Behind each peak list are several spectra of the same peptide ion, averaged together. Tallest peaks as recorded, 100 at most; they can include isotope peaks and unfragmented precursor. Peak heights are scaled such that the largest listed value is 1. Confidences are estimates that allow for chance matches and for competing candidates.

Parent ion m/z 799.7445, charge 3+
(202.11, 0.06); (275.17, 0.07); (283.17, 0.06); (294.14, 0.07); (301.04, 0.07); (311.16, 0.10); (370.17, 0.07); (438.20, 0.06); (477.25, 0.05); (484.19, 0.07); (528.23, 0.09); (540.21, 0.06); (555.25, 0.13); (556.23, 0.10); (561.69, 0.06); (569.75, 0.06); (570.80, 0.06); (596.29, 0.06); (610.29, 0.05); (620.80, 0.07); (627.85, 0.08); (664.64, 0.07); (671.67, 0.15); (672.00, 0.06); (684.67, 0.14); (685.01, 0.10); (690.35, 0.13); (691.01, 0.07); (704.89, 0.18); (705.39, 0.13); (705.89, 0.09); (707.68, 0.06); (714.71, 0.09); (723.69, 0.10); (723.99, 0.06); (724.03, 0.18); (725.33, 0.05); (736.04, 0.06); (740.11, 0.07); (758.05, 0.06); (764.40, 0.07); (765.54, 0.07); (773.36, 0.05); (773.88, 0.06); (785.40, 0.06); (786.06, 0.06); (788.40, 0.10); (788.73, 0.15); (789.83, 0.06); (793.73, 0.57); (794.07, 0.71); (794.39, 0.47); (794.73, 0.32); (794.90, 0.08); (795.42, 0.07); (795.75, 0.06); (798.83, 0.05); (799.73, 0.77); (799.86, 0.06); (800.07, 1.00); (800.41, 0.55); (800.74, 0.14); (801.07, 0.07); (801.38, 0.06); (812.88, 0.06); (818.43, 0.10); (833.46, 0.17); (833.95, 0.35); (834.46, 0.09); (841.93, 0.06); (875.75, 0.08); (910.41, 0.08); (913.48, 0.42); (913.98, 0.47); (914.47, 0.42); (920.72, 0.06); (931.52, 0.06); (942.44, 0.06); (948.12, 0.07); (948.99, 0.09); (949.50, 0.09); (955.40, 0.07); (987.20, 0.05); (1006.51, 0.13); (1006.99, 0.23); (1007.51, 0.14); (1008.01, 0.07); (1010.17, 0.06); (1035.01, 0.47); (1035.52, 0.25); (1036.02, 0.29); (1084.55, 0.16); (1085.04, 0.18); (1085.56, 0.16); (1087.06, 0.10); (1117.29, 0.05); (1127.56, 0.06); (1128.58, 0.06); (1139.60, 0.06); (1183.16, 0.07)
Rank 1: QTVGN(deam)AC(cam)GTVGVIHAIGNATSQIK - secure
Modified residues: deamidation on N5 and carbamidomethylation on C7 | Monoisotopic mass: 2396.2118 Da | Explained intensity: 63% | Backbone bonds with an ion: 10 of 23 | Order taken from the database: Q1-T2, G8-V10, G11-I13, H14-A15, G17-K24
Matched peaks:
800.07  precursor^3+ isotope
799.73  precursor^3+
794.07  precursor-H2O^3+ isotope
793.73  precursor-H2O^3+
800.41  precursor^3+ 2nd isotope
794.39  precursor-H2O^3+ 2nd isotope
913.98  y18^2+ isotope
1035.01  y21^2+
914.47  y18^2+ 2nd isotope
913.48  y18^2+
794.73  precursor-H2O^3+ 3rd isotope
1036.02  y21^2+ 2nd isotope
1035.52  y21^2+ isotope
1006.99  y20^2+ isotope
704.89  y14^2+
1085.04  y22^2+ isotope
833.46  y17^2+
1085.56  y22^2+ 2nd isotope
1084.55  y22^2+
800.74  precursor^3+ 3rd isotope
705.39  y14^2+ isotope
690.35  y21^3+
1006.51  y20^2+
818.43  y8
311.16  b3-H2O
948.99  y19^2+
705.89  y14^2+ 2nd isotope
949.50  y19^2+ isotope
484.19  b5-NH3
202.11  a2
1139.60  y11
931.52  y9
725.33  b15-NH3^2+

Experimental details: This sample is of Zea mays origin. The fragments were produced by CID.